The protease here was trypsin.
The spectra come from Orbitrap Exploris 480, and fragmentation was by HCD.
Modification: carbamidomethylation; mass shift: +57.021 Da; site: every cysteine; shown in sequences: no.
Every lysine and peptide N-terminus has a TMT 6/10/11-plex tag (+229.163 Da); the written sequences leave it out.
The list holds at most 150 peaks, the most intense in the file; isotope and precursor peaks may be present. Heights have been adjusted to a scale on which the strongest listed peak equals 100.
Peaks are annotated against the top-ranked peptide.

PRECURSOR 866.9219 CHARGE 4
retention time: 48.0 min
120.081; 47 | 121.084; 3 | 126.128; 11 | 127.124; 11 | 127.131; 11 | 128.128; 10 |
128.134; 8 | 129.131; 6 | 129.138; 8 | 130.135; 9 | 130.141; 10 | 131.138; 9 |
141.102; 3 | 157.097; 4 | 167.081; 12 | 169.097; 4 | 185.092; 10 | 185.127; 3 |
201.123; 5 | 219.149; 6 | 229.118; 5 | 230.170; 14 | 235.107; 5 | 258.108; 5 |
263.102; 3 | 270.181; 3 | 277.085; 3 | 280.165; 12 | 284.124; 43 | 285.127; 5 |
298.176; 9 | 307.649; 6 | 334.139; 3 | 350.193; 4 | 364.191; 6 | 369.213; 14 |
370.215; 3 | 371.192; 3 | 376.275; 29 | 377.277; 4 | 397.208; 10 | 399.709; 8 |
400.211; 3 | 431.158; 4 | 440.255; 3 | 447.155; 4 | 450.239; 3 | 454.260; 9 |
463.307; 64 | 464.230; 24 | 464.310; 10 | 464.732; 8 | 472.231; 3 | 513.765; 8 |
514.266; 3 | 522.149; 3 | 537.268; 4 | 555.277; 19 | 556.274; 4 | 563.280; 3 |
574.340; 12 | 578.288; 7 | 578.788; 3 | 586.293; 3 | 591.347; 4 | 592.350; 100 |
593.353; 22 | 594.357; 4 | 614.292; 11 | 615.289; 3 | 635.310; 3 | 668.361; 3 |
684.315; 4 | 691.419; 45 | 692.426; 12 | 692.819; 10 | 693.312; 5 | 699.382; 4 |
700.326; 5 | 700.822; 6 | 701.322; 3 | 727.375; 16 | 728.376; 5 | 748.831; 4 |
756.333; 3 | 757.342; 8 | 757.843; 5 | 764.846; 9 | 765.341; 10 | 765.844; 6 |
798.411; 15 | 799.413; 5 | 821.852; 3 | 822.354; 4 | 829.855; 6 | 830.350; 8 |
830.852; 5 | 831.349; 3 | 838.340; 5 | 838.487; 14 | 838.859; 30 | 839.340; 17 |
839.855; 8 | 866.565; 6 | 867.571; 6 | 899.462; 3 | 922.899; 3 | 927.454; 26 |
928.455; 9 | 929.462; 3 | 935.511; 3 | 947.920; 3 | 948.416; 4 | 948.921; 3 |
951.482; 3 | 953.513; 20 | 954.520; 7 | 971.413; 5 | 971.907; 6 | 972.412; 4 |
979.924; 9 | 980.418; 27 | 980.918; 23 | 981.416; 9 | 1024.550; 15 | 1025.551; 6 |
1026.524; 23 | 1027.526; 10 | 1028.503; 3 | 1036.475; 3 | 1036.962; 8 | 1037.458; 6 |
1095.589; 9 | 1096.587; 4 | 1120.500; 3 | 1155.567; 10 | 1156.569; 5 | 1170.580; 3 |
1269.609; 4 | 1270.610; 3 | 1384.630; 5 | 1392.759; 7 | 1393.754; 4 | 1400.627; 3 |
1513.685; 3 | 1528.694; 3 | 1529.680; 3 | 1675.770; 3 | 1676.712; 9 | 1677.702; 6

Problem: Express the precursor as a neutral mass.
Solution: Neutral mass = 4 × (m/z − 1.00728) = 3463.658 Da.

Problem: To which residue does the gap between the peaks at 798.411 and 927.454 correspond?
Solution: Observed difference: 129.043. Matching residue: glutamate (E). Residue mass: 129.043.

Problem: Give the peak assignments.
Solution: 120.081 (imm(F)), 121.084 (imm(F) M+1), 126.128 (reporter), 127.124 (reporter), 127.131 (reporter), 128.128 (reporter), 128.134 (reporter), 129.131 (reporter), 129.138 (reporter), 130.135 (reporter), 130.141 (reporter), 131.138 (reporter), 141.102 (PA-CO internal), 157.097 (PS-CO internal), 167.081 (PS-H2O internal), 169.097 (PA internal), 185.092 (PS internal), 185.127 (IA internal), 201.123 (SL internal), 229.118 (EV internal), 230.170 (cleaved tag), 235.107 (DF-CO internal), 258.108 (AAD internal), 263.102 (DF internal), 280.165 (LPS-H2O internal), 284.124 (PAD internal), 285.127 (PAD internal M+1), 298.176 (LPS internal), 307.649 (b_3++), 334.139 (ADF internal), 364.191 (b_4++), 369.213 (PSLA internal), 370.215 (PSLA internal M+1), 371.192 (LAAD internal), 376.275 (y_1), 377.277 (y_1 M+1), 397.208 (PADL internal), 399.709 (b_5++), 400.211 (b_5++ M+1), 447.155 (M[Dioxidation]PAD internal), 454.260 (b_2), 463.307 (y_2), 464.230 (b_6++), 464.310 (y_2 M+1), 464.732 (b_6++ M+1), 513.765 (b_7++), 514.266 (b_7++ M+1), 522.149 (NDEM[Dioxidation] internal), 555.277 (PSLAAD internal), 574.340 (y_3-H2O), 578.288 (b_8++), 578.788 (b_8++ M+1), 586.293 (a_3), 592.350 (y_3), 593.353 (y_3 M+1), 594.357 (y_3 M+2), 614.292 (b_3), 635.310 (b_9++), 691.419 (y_4), 692.426 (y_4 M+1), 692.819 (b_10++), 699.382 (a_4), 727.375 (b_4), 728.376 (b_4 M+1), 748.831 (b_11-NH3++), 757.342 (b_11++), 757.843 (b_11++ M+1), 798.411 (b_5), 799.413 (b_5 M+1), 829.855 (b_12-H2O++), 830.350 (b_12-NH3++), 830.852 (b_12-NH3++ M+1), 831.349 (b_12-NH3++ M+2), 838.487 (y_5), 838.859 (b_12++), 899.462 (a_6), 922.899 (b_14++), 927.454 (b_6), 928.455 (b_6 M+1), 929.462 (b_6 M+2), 935.511 (y_6-H2O), 953.513 (y_6), 954.520 (y_6 M+1), 971.413 (b_15-H2O++), 971.907 (b_15-H2O++ M+1), 972.412 (b_15-H2O++ M+2), 980.418 (b_15++), 980.918 (b_15++ M+1), 981.416 (b_15++ M+2), 1024.550 (y_7), 1025.551 (y_7 M+1), 1026.524 (b_7), 1027.526 (b_7 M+1), 1036.962 (b_16++), 1037.458 (b_16++ M+1), 1095.589 (y_8), 1096.587 (y_8 M+1), 1155.567 (b_8), 1156.569 (b_8 M+1), 1269.609 (b_9), 1270.610 (b_9 M+1), 1384.630 (b_10), 1392.759 (y_11), 1393.754 (y_11 M+1), 1513.685 (b_11), 1676.712 (b_12), 1677.702 (b_12 M+1)

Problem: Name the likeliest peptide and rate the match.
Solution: SHCIAEVENDEM[Dioxidation]PADLPSLAADFVESK, probability 90%